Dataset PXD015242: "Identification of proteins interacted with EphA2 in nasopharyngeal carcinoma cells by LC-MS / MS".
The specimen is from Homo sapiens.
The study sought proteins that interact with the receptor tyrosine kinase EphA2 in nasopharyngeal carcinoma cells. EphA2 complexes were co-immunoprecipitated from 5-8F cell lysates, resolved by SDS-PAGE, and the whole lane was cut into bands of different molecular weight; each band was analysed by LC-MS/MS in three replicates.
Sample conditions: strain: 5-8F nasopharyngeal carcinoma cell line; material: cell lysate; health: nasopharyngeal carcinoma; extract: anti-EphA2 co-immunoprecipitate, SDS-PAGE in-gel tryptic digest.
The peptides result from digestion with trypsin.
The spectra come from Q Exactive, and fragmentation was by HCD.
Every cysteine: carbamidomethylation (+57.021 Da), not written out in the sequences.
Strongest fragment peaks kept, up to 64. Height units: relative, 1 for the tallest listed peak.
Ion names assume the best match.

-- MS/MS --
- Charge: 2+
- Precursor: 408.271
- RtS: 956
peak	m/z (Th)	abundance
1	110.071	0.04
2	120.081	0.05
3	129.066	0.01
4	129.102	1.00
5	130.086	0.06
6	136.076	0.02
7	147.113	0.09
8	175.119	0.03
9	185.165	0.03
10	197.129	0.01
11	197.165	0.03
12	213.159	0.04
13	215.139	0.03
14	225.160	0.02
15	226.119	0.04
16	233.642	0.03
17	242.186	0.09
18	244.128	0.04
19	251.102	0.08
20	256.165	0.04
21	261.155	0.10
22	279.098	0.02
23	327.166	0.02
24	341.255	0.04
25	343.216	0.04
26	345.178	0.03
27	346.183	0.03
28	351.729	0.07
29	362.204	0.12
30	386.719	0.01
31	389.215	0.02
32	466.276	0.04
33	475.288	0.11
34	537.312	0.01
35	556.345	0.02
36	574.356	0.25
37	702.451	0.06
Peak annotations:
147.113	y1 +K
261.155	y2 +N
362.204	y3 +T
475.288	y4 +L
574.356	y5 +V
702.451	y6 +K
351.729	y6++
242.186	b2 +LK
341.255	b3 +V
129.102	y1-H2O
130.086	y1-NH3
244.128	y2-NH3
345.178	y3-NH3
556.345	y5-H2O
343.216	y6-NH3++
225.160	b2-NH3
185.165	internal VL-CO
197.129	internal LT-H2O
213.159	internal VL
215.139	internal LT
Hits:
1. LKVLTNK - 99%
PTMs: none
Elemental formula: C37H70N10O10
Calculated monoisotopic mass: 814.5276 Da
Bond coverage: 6 of 6
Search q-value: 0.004
Source protein: Glutaredoxin-3 (GLRX3, O76003)
Residues: 239-245
Protein's organism: Homo sapiens
Measured neutral mass: 814.527 Da